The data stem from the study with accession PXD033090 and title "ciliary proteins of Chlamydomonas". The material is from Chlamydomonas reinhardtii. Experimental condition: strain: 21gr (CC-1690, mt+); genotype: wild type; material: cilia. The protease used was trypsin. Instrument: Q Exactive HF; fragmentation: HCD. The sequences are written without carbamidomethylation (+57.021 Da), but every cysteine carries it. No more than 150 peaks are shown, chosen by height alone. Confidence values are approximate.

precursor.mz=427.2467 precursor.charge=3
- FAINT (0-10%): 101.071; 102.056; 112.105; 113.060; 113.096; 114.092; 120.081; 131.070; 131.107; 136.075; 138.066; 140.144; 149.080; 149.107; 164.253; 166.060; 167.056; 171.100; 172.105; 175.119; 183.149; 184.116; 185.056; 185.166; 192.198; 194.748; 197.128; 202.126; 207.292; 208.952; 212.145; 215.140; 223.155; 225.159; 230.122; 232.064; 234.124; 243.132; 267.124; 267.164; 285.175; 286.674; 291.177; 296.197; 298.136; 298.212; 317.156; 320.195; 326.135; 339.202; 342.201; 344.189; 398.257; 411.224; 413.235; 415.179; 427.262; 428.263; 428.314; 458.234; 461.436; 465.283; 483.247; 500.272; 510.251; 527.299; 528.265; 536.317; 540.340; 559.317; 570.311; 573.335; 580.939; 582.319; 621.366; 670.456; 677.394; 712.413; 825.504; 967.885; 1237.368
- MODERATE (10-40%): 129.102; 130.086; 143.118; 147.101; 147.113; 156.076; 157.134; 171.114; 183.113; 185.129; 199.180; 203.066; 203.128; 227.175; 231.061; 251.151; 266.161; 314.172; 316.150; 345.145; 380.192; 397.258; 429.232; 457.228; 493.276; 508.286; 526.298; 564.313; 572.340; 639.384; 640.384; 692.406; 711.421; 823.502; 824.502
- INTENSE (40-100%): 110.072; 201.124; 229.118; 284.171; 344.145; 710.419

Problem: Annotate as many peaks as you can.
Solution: imm E (102.056), imm H (110.072), y1-H2O (129.102), y1-NH3 (130.086), y1 (147.113), int. LA-CO (157.134), int. LA (185.129), int. LL-CO (199.180), a2 (201.124), a2 iso1 (202.126), int. DD-CO (203.066), int. LE-CO (215.140), int. LH-CO (223.155), int. LL (227.175), b2 (229.118), b2 iso1 (230.122), int. DD (231.061), int. DD iso1 (232.064), int. LE (243.132), int. LH (251.151), y2-H2O (266.161), y2-H2O iso1 (267.164), y2 (284.171), y2 iso1 (285.175), int. LLA (298.212), int. ALE (314.172), a3 (316.150), a3 iso1 (317.156), y5(2+) (320.195), b3-H2O (326.135), int. DLL (342.201), b3 (344.145), b3 iso1 (345.145), int. ELH (380.192), y3 (397.258), a4 (429.232), b4 (457.228), b4 iso1 (458.234), int. LELH (493.276), y4-H2O (508.286), y4 (526.298), y4 iso1 (527.299), b5 (570.311), y5-H2O (621.366), y5 (639.384), y5 iso1 (640.384), y6-H2O (692.406), y6 (710.419), y6 iso1 (711.421), y7 (823.502), y7 iso1 (824.502), y7 iso2 (825.504)

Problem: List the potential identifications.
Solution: LDDLLALELHK [almost certain]

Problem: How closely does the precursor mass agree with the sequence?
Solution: Against the calculated m/z of 427.2467, the error is -0.1 ppm.

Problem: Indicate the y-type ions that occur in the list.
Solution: y1, y2, y3, y4, y5, y6 and y7.

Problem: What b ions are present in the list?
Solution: b2, b3, b4 and b5.

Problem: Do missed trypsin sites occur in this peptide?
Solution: No, none.